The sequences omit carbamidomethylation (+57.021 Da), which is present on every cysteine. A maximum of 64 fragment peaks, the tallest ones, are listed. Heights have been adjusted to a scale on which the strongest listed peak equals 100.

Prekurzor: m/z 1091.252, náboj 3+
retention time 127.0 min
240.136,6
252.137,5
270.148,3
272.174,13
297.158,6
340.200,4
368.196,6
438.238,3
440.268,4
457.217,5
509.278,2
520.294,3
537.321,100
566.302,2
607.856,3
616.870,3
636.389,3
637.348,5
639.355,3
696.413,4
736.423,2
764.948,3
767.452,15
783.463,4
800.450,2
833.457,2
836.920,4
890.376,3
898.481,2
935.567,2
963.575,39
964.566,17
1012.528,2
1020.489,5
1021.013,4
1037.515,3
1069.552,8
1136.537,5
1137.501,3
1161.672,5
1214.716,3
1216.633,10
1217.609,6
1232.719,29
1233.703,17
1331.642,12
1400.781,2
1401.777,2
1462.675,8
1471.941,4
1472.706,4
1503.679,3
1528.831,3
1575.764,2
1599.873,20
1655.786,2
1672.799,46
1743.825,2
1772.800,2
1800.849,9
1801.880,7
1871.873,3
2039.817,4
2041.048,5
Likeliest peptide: KPAAGLSAAPVPTAPAAGAPLMDFGNDFVPPAPR (prob. 99%)
Elemental formula: C149H231N39O42S | Matched intensity: 80% | Backbone bonds with an ion: 21 of 33 | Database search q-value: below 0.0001 | Species: Homo sapiens | Order not fixed by the main ion series: K1-A8, P10-V11, P12-T13, P15-A16, P31-A32, P33-R34
Fragment ions: [(240.136, "int. PAA"), (252.137, "int. PTA-18"), (270.148, "int. PTA"), (272.174, "y2"), (297.158, "int. PAAG"), (340.200, "b8-17^2"), (368.196, "int. PAAGA"), (438.238, "int. PTAPA"), (440.268, "y4"), (457.217, "int. PLMD"), (509.278, "int. PTAPAA"), (520.294, "y5-17"), (537.321, "y5"), (607.856, "b14-18^2"), (616.870, "b14^2"), (636.389, "y6"), (696.413, "b8"), (736.423, "b17^2"), (764.948, "b18^2"), (767.452, "b9"), (783.463, "y7"), (800.450, "b19^2"), (836.920, "y15^2"), (898.481, "y8"), (963.575, "b11"), (1012.528, "y9"), (1020.489, "y20^2"), (1069.552, "y10"), (1161.672, "b13"), (1214.716, "b14-18"), (1216.633, "y11"), (1232.719, "b14"), (1331.642, "y12"), (1400.781, "b16"), (1401.777, "b16 isotope"), (1462.675, "y13"), (1528.831, "b18"), (1575.764, "y14"), (1599.873, "b19"), (1655.786, "y15-17"), (1672.799, "y15"), (1743.825, "y16"), (1800.849, "y17")]

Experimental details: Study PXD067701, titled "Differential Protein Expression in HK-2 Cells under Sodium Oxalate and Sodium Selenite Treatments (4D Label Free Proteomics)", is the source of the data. Sample source (organism): Homo sapiens. Proteolytic enzyme: trypsin. Fragmentation by HCD; spectra measured on Q Exactive.